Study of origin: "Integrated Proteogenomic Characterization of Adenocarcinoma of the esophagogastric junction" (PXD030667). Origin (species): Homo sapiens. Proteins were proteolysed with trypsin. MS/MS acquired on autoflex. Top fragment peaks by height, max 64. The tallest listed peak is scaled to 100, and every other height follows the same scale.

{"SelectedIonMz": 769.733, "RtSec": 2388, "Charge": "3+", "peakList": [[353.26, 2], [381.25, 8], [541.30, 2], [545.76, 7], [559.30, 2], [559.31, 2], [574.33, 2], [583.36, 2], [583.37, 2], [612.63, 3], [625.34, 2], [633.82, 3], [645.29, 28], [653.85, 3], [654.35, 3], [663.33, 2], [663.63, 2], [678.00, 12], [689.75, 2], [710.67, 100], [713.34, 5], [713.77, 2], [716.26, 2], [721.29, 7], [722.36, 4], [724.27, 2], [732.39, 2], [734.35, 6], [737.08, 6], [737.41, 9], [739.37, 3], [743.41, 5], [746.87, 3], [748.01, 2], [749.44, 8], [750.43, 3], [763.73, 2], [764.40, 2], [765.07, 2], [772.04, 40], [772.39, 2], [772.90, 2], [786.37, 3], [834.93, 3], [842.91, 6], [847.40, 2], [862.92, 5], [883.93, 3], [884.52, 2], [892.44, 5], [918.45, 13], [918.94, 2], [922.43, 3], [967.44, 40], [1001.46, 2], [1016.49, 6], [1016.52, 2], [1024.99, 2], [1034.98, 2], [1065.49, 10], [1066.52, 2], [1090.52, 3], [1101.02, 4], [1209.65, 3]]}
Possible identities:
#1 KLQGRPS[+79.9663]PGPPAPEQLLSQAR (very likely)
Elemental formula: C97H164N31O32P; Calculated mass: 2306.1896 Da; Share of listed intensity explained: 12%; Bond coverage: 7 of 20; Protein's organism: Homo sapiens; Measured neutral mass: 2306.177 Da
Identified fragments: {"y5": 574.33, "b5": 583.37, "b12^2+": 633.82, "y12^2+": 653.85, "y12^2+ isotope": 654.35, "p-98^3+": 737.08, "p-98^3+ isotope": 737.41, "b14^2+": 746.87, "b7-98": 749.44, "p-18^3+": 763.73, "b7": 847.40, "y16^2+": 862.92, "y19-17^2+": 1024.99, "y11": 1209.65}